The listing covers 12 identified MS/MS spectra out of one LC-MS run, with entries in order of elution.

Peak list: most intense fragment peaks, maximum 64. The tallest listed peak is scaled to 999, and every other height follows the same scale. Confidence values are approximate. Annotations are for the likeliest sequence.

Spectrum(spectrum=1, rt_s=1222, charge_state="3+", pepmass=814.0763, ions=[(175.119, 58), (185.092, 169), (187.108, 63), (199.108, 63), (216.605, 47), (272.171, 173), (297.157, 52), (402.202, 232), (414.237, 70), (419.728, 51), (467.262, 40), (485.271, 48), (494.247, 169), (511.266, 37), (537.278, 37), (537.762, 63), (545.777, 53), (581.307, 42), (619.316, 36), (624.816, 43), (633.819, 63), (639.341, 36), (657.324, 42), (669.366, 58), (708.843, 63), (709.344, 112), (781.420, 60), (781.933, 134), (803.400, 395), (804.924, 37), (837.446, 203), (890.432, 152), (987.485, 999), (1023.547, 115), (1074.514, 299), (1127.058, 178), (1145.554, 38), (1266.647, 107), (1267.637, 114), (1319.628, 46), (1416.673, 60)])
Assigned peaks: 175.119 = y1, 185.092 = internal PS, 187.108 = b2, 199.108 = internal PT, 402.202 = y9^2, 414.237 = internal PTSK, 485.271 = internal PTSKA, 494.247 = y11^2, 537.762 = y12^2, 619.316 = y7, 708.843 = y16^2, 709.344 = y16^2 13C, 803.400 = y9, 837.446 = b9-H2O, 890.432 = y10, 987.485 = y11, 1023.547 = b11, 1074.514 = y12, 1127.058 = y25^2, 1145.554 = y13, 1319.628 = y15, 1416.673 = y16
Suggested sequence: SVPTSKAPSPAPSSASPSPSSSGAAAR at M+1 (confidence 90%)

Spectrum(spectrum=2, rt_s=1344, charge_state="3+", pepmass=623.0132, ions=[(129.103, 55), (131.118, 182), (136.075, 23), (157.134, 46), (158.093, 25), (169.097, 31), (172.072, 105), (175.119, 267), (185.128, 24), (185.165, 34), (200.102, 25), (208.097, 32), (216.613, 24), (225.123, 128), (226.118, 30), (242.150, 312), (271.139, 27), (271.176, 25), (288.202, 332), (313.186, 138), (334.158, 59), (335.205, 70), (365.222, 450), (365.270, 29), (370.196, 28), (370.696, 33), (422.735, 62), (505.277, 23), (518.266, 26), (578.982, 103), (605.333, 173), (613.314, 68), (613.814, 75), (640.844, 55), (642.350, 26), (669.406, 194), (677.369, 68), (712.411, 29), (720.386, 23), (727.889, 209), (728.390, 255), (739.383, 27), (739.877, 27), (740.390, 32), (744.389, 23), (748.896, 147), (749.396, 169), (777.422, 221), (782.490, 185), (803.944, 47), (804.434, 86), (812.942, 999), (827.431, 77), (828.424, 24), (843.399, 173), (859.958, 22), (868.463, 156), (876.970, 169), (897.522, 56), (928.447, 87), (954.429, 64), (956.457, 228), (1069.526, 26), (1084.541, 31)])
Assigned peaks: 129.103 = y1-H2O, 169.097 = internal PA, 200.102 = internal QA, 225.123 = b2-NH3, 242.150 = b2, 313.186 = b3, 335.205 = y6^2, 669.406 = y6, 677.369 = y12^2, 727.889 = y13^2, 728.390 = y13^2 13C, 777.422 = y14^2, 782.490 = y7, 803.944 = y15-H2O^2, 804.434 = y15-NH3^2, 812.942 = y15^2, 868.463 = y16-NH3^2, 876.970 = y16^2, 897.522 = y8, 1084.541 = b10
Suggested sequence: IQAVTANRDDIPARPTK at M+1 (confidence 99%)

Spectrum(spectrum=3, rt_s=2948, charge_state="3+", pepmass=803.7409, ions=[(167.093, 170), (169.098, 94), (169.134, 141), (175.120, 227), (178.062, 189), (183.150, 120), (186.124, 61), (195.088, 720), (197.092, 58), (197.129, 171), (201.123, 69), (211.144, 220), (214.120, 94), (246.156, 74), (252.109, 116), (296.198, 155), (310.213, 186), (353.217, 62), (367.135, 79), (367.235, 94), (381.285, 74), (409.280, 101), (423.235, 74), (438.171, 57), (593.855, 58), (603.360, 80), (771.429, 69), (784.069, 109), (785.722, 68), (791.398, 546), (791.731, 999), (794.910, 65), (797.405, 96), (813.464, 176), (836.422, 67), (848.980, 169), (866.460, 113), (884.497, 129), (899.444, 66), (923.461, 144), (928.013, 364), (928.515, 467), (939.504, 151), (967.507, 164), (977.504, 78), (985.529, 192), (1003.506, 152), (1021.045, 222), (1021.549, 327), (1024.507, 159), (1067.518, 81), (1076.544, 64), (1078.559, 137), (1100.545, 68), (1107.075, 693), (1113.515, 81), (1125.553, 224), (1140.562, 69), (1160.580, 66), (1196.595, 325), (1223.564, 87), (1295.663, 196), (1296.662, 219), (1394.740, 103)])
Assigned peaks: 167.093 = a2, 175.120 = y1, 195.088 = b2, 252.109 = b3, 367.135 = b4, 438.171 = b5, 593.855 = y10^2, 784.069 = y23^3, 797.405 = precursor-NH3^3, 813.464 = y15^2, 848.980 = y16^2, 884.497 = y17^2, 928.013 = y18^2, 928.515 = y18^2 13C, 985.529 = y19^2, 1021.045 = y20^2, 1021.549 = y20^2 13C, 1078.559 = y21^2, 1107.075 = y22^2
Suggested sequence: GHGDADSAAGGPVESLRFPLQGLR at M+2 (confidence 90%)

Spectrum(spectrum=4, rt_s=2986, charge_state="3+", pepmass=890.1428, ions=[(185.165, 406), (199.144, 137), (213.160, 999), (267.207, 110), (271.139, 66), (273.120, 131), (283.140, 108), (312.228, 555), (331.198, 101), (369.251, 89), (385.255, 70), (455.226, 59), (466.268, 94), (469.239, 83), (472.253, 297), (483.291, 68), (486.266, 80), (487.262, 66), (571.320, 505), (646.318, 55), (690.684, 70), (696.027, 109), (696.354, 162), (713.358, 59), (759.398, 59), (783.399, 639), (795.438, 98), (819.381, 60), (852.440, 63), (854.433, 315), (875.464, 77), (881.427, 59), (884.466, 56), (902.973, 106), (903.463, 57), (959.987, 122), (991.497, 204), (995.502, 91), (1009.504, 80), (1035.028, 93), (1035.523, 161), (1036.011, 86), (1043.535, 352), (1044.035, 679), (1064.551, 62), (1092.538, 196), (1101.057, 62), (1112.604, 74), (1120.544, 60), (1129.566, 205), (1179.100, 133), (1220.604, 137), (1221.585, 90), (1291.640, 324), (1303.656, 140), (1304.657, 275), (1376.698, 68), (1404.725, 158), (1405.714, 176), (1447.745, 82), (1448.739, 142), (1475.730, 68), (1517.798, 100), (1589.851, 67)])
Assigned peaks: 185.165 = a2, 199.144 = internal VV, 213.160 = b2, 271.139 = internal VGN, 283.140 = internal NPA, 312.228 = b3, 369.251 = internal LVVG, 455.226 = y4-NH3, 472.253 = y4, 571.320 = y5, 646.318 = y12^2, 759.398 = y14^2, 783.399 = y7, 852.440 = y16^2, 854.433 = y8, 884.466 = precursor-NH3^3, 902.973 = y17^2, 959.987 = y18^2, 991.497 = y9, 995.502 = y19^2, 1035.028 = y20-H2O^2, 1035.523 = y20-NH3^2, 1044.035 = y20^2, 1092.538 = y10, 1101.057 = y21^2, 1120.544 = y22-H2O^2, 1129.566 = y22^2, 1179.100 = y23^2, 1220.604 = y11, 1291.640 = y12, 1404.725 = y13, 1517.798 = y14
Suggested sequence: VLVVGNPANTN(+0.98)ALIAQTHAPDVPAER (confidence 90%)

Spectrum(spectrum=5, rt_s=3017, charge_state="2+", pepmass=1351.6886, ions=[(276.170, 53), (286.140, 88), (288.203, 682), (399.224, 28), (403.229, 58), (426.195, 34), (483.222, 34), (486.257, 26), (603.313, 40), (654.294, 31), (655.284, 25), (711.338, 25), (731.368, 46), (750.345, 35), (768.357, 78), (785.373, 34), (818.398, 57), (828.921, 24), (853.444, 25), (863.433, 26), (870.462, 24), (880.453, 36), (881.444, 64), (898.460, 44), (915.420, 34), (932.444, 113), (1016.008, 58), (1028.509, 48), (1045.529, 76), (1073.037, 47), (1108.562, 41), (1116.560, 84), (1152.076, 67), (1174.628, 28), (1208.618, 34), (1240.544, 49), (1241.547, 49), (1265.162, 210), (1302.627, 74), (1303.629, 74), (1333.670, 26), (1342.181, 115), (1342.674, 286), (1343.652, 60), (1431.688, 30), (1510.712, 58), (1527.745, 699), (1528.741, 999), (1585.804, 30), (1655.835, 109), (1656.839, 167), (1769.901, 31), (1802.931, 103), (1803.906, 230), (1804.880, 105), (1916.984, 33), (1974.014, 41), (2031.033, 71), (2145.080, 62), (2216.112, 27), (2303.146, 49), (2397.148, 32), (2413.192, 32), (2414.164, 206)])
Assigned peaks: 276.170 = internal FK, 286.140 = b3, 288.203 = y2, 399.224 = b4, 403.229 = y3, 486.257 = b5, 603.313 = y5, 711.338 = b8-NH3, 731.368 = y7, 768.357 = b9-NH3, 785.373 = b9, 818.398 = y8, 828.921 = b17^2, 880.453 = b10-H2O, 881.444 = b10-NH3, 898.460 = b10, 915.420 = y9-NH3, 932.444 = y9, 1016.008 = y20^2, 1028.509 = b11-NH3, 1045.529 = b11, 1073.037 = y21^2, 1108.562 = y22^2, 1116.560 = y11, 1152.076 = y23^2, 1208.618 = y24^2, 1265.162 = y25^2, 1302.627 = y13, 1303.629 = y13 13C, 1342.181 = precursor-H2O^2, 1342.674 = precursor-NH3^2, 1431.688 = y14, 1510.712 = y15-H2O, 1528.741 = y15, 1585.804 = b16, 1656.839 = b17, 1769.901 = b18, 1803.906 = y17, 1916.984 = y18, 1974.014 = y19, 2031.033 = y20, 2145.080 = y21, 2216.112 = y22, 2303.146 = y23, 2397.148 = b25-NH3, 2414.164 = b25
Suggested sequence: GDLLSANGGIFKPQ(+0.98)GEAINSGAAEDIR at M+1 (confidence 90%)

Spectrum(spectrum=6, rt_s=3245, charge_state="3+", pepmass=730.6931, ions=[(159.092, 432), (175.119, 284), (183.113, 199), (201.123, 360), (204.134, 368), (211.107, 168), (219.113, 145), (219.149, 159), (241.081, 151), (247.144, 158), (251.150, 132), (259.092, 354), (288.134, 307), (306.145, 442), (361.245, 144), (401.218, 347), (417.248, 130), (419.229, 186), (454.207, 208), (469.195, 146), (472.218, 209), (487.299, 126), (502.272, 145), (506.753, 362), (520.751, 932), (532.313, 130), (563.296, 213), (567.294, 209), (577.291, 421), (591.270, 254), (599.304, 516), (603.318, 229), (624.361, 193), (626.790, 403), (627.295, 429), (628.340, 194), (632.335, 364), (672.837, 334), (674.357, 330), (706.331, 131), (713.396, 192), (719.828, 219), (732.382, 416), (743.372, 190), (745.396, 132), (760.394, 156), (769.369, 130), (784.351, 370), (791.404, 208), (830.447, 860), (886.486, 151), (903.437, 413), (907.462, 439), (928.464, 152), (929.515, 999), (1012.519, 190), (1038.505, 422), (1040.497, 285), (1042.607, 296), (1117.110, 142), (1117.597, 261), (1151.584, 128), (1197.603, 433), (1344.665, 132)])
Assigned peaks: 175.119 = y1, 201.123 = a2, 211.107 = b2-H2O, 401.218 = y3, 469.195 = b4-H2O, 599.304 = y11^2, 628.340 = y6, 672.837 = y12^2, 791.404 = y7, 928.464 = y8, 1197.603 = y11, 1344.665 = y12
Suggested sequence: EVEEIFVFPATHYVAGPER (confidence 85%) / another sequence or form (confidence 15%)

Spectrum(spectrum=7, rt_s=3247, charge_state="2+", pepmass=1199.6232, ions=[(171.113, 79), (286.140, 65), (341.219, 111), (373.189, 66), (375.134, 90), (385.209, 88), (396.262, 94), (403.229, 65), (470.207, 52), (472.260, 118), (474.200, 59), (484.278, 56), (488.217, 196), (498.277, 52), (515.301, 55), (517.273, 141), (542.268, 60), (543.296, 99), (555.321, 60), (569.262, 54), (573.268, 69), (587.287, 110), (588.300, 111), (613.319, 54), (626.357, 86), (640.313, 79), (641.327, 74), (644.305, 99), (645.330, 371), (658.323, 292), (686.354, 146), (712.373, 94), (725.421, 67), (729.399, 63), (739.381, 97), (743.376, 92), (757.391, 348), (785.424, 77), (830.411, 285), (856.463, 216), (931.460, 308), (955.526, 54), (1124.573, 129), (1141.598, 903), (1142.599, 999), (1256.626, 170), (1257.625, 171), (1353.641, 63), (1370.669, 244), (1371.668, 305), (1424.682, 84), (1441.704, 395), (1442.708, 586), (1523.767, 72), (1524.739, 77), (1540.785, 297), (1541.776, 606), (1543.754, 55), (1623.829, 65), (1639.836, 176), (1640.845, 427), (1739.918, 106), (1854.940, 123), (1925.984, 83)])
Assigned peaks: 171.113 = b2, 286.140 = internal ADV, 341.219 = b4, 373.189 = internal LGMA, 375.134 = internal GMAD, 385.209 = internal ADVV, 403.229 = y4, 472.260 = b5, 515.301 = a6, 517.273 = y5, 543.296 = b6, 640.313 = b7-H2O, 645.330 = y7, 658.323 = b7, 729.399 = a8, 739.381 = b8-H2O, 757.391 = b8, 830.411 = y9, 856.463 = b9, 931.460 = y10, 955.526 = b10, 1124.573 = y12-NH3, 1141.598 = y12, 1142.599 = y12 13C, 1256.626 = y13, 1257.625 = y13 13C, 1353.641 = y14-NH3, 1370.669 = y14, 1371.668 = y14 13C, 1424.682 = y15-NH3, 1441.704 = y15, 1442.708 = y15 13C, 1540.785 = y16, 1541.776 = y16 13C, 1623.829 = b17, 1639.836 = y17, 1640.845 = y17 13C
Suggested sequence: AVLGMADVVVANDPITGQGANNAAK at M+2 (confidence 99%)

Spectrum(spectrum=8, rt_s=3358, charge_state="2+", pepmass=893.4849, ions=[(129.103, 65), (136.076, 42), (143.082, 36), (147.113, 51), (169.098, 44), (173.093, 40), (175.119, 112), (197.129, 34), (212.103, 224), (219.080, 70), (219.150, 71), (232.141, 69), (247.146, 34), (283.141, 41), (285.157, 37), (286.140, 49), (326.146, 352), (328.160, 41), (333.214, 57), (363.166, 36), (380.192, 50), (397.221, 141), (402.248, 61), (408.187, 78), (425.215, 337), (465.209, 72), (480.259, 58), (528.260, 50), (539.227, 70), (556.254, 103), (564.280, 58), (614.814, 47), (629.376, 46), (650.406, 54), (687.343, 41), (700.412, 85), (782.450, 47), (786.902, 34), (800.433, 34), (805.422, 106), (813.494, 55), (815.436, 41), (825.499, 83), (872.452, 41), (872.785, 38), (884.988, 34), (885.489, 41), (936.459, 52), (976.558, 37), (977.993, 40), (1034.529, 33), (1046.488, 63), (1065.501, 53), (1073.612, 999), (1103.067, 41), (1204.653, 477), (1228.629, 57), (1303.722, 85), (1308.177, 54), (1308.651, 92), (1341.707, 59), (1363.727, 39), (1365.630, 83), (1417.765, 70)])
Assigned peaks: 129.103 = a2, 136.076 = Y immonium, 175.119 = y1, 197.129 = internal VP, 212.103 = internal PN, 232.141 = y2, 326.146 = internal PNN, 328.160 = internal NNV, 402.248 = y4, 425.215 = internal VPNN, 465.209 = b5-NH3, 556.254 = internal PNNVM, 564.280 = b6-NH3, 629.376 = y6, 700.412 = y7, 813.494 = y8, 976.558 = y9, 1073.612 = y10, 1204.653 = y11, 1303.722 = y12, 1417.765 = y13
Suggested sequence: GVPNNVMPYLAQVAVGR at M+1 (confidence 95%)

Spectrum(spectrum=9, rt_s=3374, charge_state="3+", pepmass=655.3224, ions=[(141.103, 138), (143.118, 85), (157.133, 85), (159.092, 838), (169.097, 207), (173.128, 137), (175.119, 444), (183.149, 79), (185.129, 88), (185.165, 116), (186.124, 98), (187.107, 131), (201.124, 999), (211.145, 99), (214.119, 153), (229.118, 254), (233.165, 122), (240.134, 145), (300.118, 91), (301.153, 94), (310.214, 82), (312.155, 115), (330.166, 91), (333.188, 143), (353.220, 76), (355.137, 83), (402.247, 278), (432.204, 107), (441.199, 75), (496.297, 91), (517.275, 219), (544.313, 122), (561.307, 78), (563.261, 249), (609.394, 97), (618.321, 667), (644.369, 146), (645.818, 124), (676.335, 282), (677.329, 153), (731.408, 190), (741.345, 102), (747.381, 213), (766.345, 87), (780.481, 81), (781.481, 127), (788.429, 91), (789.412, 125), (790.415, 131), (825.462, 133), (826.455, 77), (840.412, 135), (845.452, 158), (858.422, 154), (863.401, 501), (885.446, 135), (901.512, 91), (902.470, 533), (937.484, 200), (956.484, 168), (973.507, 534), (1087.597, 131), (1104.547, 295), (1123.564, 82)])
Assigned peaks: 169.097 = internal SV-H2O, 175.119 = y1, 186.124 = internal VN-CO, 187.107 = internal SV, 201.124 = a2, 214.119 = internal VN, 229.118 = b2, 301.153 = y5-NH3^2, 312.155 = b3-H2O, 330.166 = b3, 402.247 = y3, 441.199 = b4-H2O, 517.275 = y4, 618.321 = y5, 731.408 = y6, 741.345 = b7-H2O, 840.412 = b8-H2O, 845.452 = y7, 858.422 = b8, 885.446 = y8-NH3, 902.470 = y8, 956.484 = y9-NH3, 973.507 = y9, 1104.547 = y10
Suggested sequence: DLTESVNVMAGNLTDQVR at M+2 (confidence 90%)

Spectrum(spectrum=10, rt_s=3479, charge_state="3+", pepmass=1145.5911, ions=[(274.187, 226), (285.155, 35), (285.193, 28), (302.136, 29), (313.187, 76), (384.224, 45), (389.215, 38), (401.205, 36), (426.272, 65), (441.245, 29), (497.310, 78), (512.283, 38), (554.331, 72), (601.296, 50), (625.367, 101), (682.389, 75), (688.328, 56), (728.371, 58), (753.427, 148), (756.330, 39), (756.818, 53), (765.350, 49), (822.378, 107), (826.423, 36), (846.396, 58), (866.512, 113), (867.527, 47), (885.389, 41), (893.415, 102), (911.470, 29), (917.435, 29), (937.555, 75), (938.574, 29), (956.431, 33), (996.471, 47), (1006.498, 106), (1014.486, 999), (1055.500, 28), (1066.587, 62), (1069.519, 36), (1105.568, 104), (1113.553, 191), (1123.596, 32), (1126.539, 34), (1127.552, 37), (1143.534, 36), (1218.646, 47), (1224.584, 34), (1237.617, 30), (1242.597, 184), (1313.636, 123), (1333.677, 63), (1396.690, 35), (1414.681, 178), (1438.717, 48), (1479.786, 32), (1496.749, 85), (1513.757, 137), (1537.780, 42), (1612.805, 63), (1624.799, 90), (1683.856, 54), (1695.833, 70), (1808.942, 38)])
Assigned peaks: 274.187 = y2, 285.155 = internal GGVA, 285.193 = a4, 302.136 = internal TAE, 313.187 = b4, 389.215 = y3, 401.205 = internal VTAE, 426.272 = b5, 497.310 = b6, 554.331 = b7, 601.296 = y5, 625.367 = b8, 682.389 = b9, 688.328 = y6, 753.427 = b10, 846.396 = y8, 866.512 = b11, 911.470 = y19-H2O^2, 917.435 = y9, 937.555 = b12, 996.471 = y10-H2O, 1014.486 = y10, 1066.587 = b13, 1113.553 = y11, 1224.584 = y12-H2O, 1242.597 = y12, 1313.636 = y13, 1414.681 = y14, 1438.717 = b17, 1513.757 = y15, 1537.780 = b18, 1612.805 = y16, 1683.856 = y17
Suggested sequence: AAAVLAGAGALAEGAEDVGGVAVVTAEVPAGTSPDDVR at M+1 (confidence 99%)

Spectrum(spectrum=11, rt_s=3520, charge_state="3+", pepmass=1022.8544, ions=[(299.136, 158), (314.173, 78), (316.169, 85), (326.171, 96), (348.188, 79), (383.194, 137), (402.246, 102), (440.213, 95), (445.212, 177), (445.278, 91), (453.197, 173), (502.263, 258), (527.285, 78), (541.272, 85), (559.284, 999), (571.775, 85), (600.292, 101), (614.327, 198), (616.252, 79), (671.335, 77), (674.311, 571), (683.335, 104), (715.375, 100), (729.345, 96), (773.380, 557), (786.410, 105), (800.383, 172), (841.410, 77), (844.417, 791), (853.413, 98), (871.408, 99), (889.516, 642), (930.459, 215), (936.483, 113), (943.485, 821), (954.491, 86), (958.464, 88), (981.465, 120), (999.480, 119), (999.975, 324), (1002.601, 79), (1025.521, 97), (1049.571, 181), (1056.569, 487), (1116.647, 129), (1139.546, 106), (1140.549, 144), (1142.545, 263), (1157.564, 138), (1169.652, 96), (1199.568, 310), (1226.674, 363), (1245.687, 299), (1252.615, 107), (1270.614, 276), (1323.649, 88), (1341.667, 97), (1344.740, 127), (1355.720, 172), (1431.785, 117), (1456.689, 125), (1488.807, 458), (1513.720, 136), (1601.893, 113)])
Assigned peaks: 299.136 = b4-H2O, 326.171 = internal PVE, 348.188 = y4, 383.194 = internal GPVE, 502.263 = y6, 527.285 = b6, 541.272 = y7-H2O, 559.284 = y7, 671.335 = b8, 674.311 = y8, 773.380 = y9, 800.383 = b9, 844.417 = y10, 853.413 = b10-H2O, 871.408 = b10, 943.485 = y11, 981.465 = b12-H2O, 999.480 = b12, 1056.569 = y12, 1139.546 = b14-H2O, 1140.549 = b14-H2O 13C, 1169.652 = y13, 1226.674 = y14, 1252.615 = b15-H2O, 1323.649 = b16-H2O, 1341.667 = b16, 1355.720 = y15, 1456.689 = b17, 1513.720 = b18
Suggested sequence: GTSAPLGSEAGASALADGPVEGLIVAVDGPGGSGK at M+2 (confidence 99%)

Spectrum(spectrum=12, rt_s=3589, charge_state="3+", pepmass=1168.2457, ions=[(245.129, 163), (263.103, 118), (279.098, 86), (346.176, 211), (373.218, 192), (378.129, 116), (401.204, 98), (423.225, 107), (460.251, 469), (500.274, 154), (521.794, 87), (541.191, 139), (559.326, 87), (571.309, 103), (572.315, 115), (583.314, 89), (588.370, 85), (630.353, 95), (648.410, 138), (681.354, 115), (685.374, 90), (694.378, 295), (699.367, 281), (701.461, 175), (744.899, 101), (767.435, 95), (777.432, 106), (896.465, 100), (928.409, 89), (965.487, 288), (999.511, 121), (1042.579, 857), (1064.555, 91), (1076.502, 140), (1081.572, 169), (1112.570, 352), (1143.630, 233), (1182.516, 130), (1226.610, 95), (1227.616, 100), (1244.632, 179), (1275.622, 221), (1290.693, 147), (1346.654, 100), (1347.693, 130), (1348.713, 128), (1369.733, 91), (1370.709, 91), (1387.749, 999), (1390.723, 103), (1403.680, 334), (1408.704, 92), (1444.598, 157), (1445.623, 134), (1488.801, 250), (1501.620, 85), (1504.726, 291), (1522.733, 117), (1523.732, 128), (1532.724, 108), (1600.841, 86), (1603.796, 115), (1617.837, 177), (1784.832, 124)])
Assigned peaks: 245.129 = internal PF, 263.103 = internal DF, 279.098 = internal YD, 346.176 = internal TPF, 378.129 = internal DFD, 423.225 = internal PPID, 521.794 = y9^2, 541.191 = internal YDFD, 572.315 = y10^2, 583.314 = internal PEDLK, 588.370 = y5, 648.410 = b7, 685.374 = y12-H2O^2, 694.378 = y12^2, 701.461 = y6, 744.899 = y13^2, 1042.579 = y9, 1064.555 = b11-NH3, 1081.572 = b11, 1143.630 = y10, 1226.610 = b12-H2O, 1227.616 = b12-NH3, 1244.632 = b12, 1290.693 = y11, 1369.733 = y12-H2O, 1370.709 = y12-NH3, 1387.749 = y12, 1488.801 = y13, 1504.726 = b14-H2O, 1522.733 = b14, 1523.732 = y26-NH3^2, 1617.837 = y14, 1784.832 = b16
Suggested sequence: LGIGPPIDNGFYYDFDVETPFTPEDLKAIEK at M+2 (confidence 85%) / LGIGPPIDN(+0.98)GFYYDFDVETPFTPEDLKAIEK at M+1 (confidence 5%)
Probably mixed in: TGELVAQPGEGEGTTAAGVTAVTGAYFGMFAVSPTR, 3+, precursor 1167.57. Ions: 373.218 = y3, 401.204 = b4, 460.251 = y4, 500.274 = b5, 571.309 = b6, 699.367 = b7, 777.432 = y7, 965.487 = y9, 1275.622 = y11, 1346.654 = y12, 1403.680 = y13, 1603.796 = y15

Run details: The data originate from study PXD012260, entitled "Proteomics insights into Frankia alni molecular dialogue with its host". The sample originates from Frankia alni ACN14a. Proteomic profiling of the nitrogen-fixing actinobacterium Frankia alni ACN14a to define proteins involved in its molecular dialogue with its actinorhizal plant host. The sample: strain: ACN14a. Peptides were generated by digestion with trypsin. MS instrument: Q Exactive.